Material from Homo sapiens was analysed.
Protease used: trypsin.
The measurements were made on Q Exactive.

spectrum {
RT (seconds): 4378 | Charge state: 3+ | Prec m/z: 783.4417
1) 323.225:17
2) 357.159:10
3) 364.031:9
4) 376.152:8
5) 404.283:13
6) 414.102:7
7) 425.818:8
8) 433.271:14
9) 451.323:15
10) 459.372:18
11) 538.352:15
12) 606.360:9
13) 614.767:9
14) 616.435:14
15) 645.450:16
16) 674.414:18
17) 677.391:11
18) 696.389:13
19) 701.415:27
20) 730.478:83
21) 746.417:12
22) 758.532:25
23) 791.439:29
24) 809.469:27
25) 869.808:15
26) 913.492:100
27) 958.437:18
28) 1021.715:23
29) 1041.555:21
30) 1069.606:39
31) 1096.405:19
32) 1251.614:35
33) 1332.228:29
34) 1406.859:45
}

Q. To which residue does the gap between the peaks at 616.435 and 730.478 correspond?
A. A residue mass of 114.043, that of asparagine (N), matches the observed gap of 114.043.

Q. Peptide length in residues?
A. Length: 16 residues.

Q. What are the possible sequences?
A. [+304.2071]-VVINPYFGLGAPDYSK[+304.2071] (0.99)

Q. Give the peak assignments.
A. 376.152 internal PDY | 404.283 b1+ | 451.323 y1+ | 538.352 y2+ | 616.435 b3+ | 701.415 y3+ | 730.478 b4+ | 913.492 y5+ | 1041.555 y7+

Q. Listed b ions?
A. b1, b3 and b4.